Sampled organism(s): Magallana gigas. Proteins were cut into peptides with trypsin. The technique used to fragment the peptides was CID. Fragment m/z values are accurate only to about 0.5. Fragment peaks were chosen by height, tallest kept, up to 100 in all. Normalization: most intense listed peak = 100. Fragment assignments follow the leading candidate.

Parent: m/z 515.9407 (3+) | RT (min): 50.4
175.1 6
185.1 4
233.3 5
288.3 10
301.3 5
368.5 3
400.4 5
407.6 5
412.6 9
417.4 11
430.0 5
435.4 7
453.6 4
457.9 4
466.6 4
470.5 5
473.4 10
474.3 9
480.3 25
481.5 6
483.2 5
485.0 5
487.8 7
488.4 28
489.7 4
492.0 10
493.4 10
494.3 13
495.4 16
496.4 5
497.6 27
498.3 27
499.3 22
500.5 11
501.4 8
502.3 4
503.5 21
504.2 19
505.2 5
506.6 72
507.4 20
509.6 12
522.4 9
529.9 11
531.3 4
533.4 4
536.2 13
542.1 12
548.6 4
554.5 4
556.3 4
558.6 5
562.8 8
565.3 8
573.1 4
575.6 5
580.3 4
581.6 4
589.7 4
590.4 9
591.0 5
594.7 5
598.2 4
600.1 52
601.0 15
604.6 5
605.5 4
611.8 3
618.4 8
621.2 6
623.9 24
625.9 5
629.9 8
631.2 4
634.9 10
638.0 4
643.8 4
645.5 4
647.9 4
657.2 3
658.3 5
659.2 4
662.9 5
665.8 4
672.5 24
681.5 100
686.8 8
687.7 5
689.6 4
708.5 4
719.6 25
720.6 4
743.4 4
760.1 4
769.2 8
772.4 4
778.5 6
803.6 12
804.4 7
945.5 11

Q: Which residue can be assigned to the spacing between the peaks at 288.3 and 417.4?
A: The spacing comes out at 129.1. That corresponds to glutamate (E), residue mass 129.0.

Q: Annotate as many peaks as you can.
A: {"y2": 288.3, "y3": 417.4, "y4": 488.4, "y7": 803.6, "y11^2": 623.9, "y12^2": 681.5, "b9": 945.5, "b9^2": 473.4, "b10^2": 529.9, "b13^2": 686.8, "y7 13C": 804.4}

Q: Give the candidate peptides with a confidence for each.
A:
1) ALDSLDKSDIAELR | very high